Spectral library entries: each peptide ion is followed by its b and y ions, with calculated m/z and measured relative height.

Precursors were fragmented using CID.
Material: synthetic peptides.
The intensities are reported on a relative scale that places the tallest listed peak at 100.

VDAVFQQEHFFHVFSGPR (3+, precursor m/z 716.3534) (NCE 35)
- 215.103/3 "b2"
- 286.140/9 "b3"
- 385.208/3 "b4"
- 400.214/3 "y7(2+)"
- 416.225/2 "y4"
- 473.748/2 "y8(2+)"
- 532.277/1 "b5"
- 547.283/4 "y9(2+)"
- 563.294/12 "y5"
- 601.285/1 "b10(2+)"
- 615.812/5 "y10(2+)"
- 660.335/2 "b6"
- 662.362/8 "y6"
- 680.333/7 "y11(2+)"
- 743.349/10 "b12(2+)"
- 744.363/8 "y12(2+)"
- 792.883/5 "b13(2+)"
- 799.421/19 "y7"
- 808.392/14 "y13(2+)"
- 866.418/2 "b14(2+)"
- 881.926/100 "y14(2+)"
- 909.934/1 "b15(2+)"
- 917.436/4 "b8"
- 931.460/19 "y15(2+)"
- 946.489/2 "y8"
- 966.979/24 "y16(2+)"
- 1024.492/13 "y17(2+)"
- 1054.495/3 "b9"
- 1093.558/1 "y9"
- 1348.632/1 "b11"

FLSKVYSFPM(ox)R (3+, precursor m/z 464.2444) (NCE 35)
- 210.107/9 "y3(2+)"
- 261.160/18 "b2"
- 283.641/4 "y4(2+)"
- 322.154/1 "y2"
- 327.157/1 "y5(2+)"
- 369.713/4 "b6(2+)"
- 408.689/2 "y6(2+)"
- 413.229/4 "b7(2+)"
- 419.207/57 "y3"
- 458.223/5 "y7(2+)"
- 486.763/9 "b8(2+)"
- 522.271/2 "y8(2+)"
- 565.787/100 "y9(2+)"
- 566.276/85 "y4"
- 575.355/4 "b5"
- 622.329/17 "y10(2+)"
- 653.308/7 "y5"
- 738.419/2 "b6"
- 816.371/2 "y6"
- 825.451/7 "b7"
- 915.439/2 "y7"
- 972.519/3 "b8"

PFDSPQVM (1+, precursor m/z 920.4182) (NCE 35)
- 360.155/6 "b3"
- 377.185/2 "y3"
- 447.187/9 "b4"
- 474.238/40 "y4"
- 544.240/7 "b5"
- 561.270/12 "y5"
- 672.299/21 "b6"
- 676.297/2 "y6"
- 771.367/100 "b7"
- 823.365/1 "y7"

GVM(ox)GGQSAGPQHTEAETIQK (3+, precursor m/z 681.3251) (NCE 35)
- 304.133/7 "b3"
- 361.154/2 "b4"
- 418.175/2 "b5"
- 489.303/2 "y4"
- 528.770/2 "y9(2+)"
- 546.234/5 "b6"
- 618.346/2 "y5"
- 633.266/3 "b7"
- 641.325/15 "y11(2+)"
- 669.836/51 "y12(2+)"
- 689.383/3 "y6"
- 704.303/5 "b8"
- 705.355/17 "y13(2+)"
- 748.871/28 "y14(2+)"
- 761.325/2 "b9"
- 812.900/9 "y15(2+)"
- 818.425/2 "y7"
- 841.411/18 "y16(2+)"
- 869.921/100 "y17(2+)"
- 919.473/2 "y8"
- 943.439/42 "y18(2+)"
- 948.431/2 "b19(2+)"

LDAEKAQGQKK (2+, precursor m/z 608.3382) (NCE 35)
- 229.118/4 "b2"
- 275.208/3 "y2"
- 300.155/4 "b3"
- 394.243/6 "y7(2+)"
- 429.198/4 "b4"
- 458.764/4 "y8(2+)"
- 460.288/11 "y4"
- 494.283/100 "y9(2+)"
- 535.285/7 "b10(2+)"
- 551.796/16 "y10(2+)"
- 557.293/5 "b5"
- 588.346/12 "y5"
- 628.330/5 "b6"
- 659.383/22 "y6"
- 756.389/8 "b7"
- 787.478/16 "y7"
- 813.410/4 "b8"
- 916.521/3 "y8"
- 941.469/10 "b9"
- 987.558/3 "y9"
- 1069.564/13 "b10"

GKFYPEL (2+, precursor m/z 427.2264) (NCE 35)
- 132.102/9 "y1"
- 186.124/5 "b2"
- 261.145/2 "y2"
- 297.158/1 "b5(2+)"
- 333.192/4 "b3"
- 358.197/100 "y3"
- 361.679/13 "b6(2+)"
- 398.716/2 "y6(2+)"
- 496.255/99 "b4"
- 521.261/7 "y4"
- 593.308/5 "b5"
- 668.329/8 "y5"
- 722.351/51 "b6"

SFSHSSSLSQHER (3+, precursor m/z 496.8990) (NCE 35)
- 175.119/5 "y1"
- 221.114/5 "y3(2+)"
- 235.108/8 "b2"
- 285.143/1 "y4(2+)"
- 304.162/13 "y2"
- 322.140/4 "b3"
- 328.659/14 "y5(2+)"
- 385.201/6 "y6(2+)"
- 417.193/3 "b8(2+)"
- 428.717/6 "y7(2+)"
- 441.220/31 "y3"
- 459.199/7 "b4"
- 460.709/6 "b9(2+)"
- 472.233/11 "y8(2+)"
- 515.749/34 "y9(2+)"
- 524.738/2 "b10(2+)"
- 546.231/3 "b5"
- 569.279/14 "y4"
- 584.279/23 "y10(2+)"
- 593.268/6 "b11(2+)"
- 627.795/100 "y11(2+)"
- 633.263/2 "b6"
- 656.311/22 "y5"
- 657.789/15 "b12(2+)"
- 701.329/3 "y12(2+)"
- 720.295/6 "b7"
- 769.395/2 "y6"
- 833.379/6 "b8"
- 856.427/2 "y7"
- 920.411/1 "b9"
- 943.459/3 "y8"
- 1030.491/4 "y9"
- 1048.469/2 "b10"